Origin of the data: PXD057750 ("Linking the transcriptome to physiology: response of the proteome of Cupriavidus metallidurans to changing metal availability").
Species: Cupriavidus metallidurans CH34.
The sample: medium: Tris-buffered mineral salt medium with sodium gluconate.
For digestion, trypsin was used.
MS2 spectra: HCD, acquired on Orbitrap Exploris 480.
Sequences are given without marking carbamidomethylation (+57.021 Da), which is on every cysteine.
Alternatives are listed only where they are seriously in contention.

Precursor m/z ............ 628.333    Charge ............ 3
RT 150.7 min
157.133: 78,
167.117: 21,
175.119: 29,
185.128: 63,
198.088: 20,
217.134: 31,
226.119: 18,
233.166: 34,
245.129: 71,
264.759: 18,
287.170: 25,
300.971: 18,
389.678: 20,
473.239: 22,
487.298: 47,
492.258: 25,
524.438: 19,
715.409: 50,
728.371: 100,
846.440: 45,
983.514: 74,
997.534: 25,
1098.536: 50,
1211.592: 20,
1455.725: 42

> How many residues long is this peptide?
17 residues long.

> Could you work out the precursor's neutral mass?
The neutral mass is 1881.977 Da, from (m/z − 1.00728) × 3.

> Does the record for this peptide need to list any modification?
Negative.

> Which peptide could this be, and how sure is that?
LASGVPFLDHMLDQIAR
Assignment confidence: very strong

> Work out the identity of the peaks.
175.12 y_1 +R, 487.30 y_4 +QIA, 715.41 y_6 +LD, 983.51 y_8 +HM, 492.26 y_8(2+), 1098.54 y_9 +D, 728.37 y_12(2+) +PFL, 185.13 b_2 +LA, 167.12 b_2-H2O, 157.13 a_2, 217.13 int(PF-CO), 245.13 int(PF), 473.24 int(PFLD)

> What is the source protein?
Imidazoleglycerol-phosphate dehydratase (hisB, Q1LIA8), residues 29 to 45.